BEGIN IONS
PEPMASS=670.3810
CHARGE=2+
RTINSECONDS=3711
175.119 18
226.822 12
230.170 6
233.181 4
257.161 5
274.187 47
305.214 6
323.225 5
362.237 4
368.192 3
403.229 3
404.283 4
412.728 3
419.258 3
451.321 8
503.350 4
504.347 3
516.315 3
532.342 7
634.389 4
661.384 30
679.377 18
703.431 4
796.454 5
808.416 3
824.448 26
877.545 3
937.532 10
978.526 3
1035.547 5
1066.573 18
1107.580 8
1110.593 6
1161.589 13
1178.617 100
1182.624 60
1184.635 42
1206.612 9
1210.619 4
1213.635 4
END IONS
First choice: [+304.2071]-GGIEYIEVR
Certainty: confident
Molecular formula: C54[13C]7H99N13[15N]2O18
Theoretical neutral mass: 1338.7468 Da
Mass error: +0.5 ppm
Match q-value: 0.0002
Order not fixed by the main ion series: none
Identified fragments:
y1	175.119
y2-NH3	257.161
y2	274.187
whole tag	305.214
b1	362.237
y3	403.229
b2	419.258
a3	504.347
y4	516.315
b3	532.342
b4	661.384
y5	679.377
a5	796.454
y6	808.416
b5	824.448
b6	937.532
y8	978.526
b7	1066.573

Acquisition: Digestion: trypsin. Data acquired on Orbitrap Fusion Lumos.